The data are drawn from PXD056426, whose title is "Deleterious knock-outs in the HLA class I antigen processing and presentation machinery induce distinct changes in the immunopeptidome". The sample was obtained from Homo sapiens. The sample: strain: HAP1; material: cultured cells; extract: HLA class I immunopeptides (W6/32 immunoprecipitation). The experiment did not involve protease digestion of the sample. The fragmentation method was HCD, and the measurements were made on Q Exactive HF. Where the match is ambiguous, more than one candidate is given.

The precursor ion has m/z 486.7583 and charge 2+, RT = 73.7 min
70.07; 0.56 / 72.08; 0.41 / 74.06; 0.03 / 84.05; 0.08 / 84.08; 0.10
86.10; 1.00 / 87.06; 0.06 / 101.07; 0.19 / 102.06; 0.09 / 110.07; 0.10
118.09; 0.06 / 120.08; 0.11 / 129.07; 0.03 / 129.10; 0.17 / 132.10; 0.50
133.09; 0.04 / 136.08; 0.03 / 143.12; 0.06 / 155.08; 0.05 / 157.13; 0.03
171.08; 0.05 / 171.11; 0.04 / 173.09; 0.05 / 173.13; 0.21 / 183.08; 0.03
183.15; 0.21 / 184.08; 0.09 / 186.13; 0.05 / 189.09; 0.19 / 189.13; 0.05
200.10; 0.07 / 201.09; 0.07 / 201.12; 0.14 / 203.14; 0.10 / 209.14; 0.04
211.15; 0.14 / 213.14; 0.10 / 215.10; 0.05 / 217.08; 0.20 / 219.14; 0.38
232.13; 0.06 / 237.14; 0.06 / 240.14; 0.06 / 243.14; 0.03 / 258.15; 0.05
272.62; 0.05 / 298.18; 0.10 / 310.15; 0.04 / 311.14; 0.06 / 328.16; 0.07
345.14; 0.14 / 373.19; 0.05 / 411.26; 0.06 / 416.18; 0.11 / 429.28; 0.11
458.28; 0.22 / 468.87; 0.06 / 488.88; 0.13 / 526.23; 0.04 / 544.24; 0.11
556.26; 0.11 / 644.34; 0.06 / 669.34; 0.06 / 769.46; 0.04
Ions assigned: 70.07 = imm P; 84.05 = imm E-H2O; 86.10 = imm L/I; 101.07 = imm Q; 102.06 = imm E; 132.10 = y1; 183.15 = internal-PL-CO; 189.09 = a2; 200.10 = internal-QA; 201.12 = y2-H2O; 211.15 = internal-PL; 217.08 = b2; 219.14 = y2; 298.18 = internal-PLS; 328.16 = internal-QAQ; 345.14 = b3; 411.26 = y4-H2O; 416.18 = b4; 429.28 = y4; 526.23 = b5-H2O; 544.24 = b5
Rank 1: SEQAQPLSL, firm
PTMs: none | Molecular formula: C41H69N11O16 | Error: +9.9 ppm | Bonds covered: 6 of 8 | Source protein: Transcription factor 7-like 1 (TCF7L1, Q9HCS4) | Residues: 497-505 | Observed mass: 971.502 Da | Residues the ladder does not order: S1-E2, P6-L7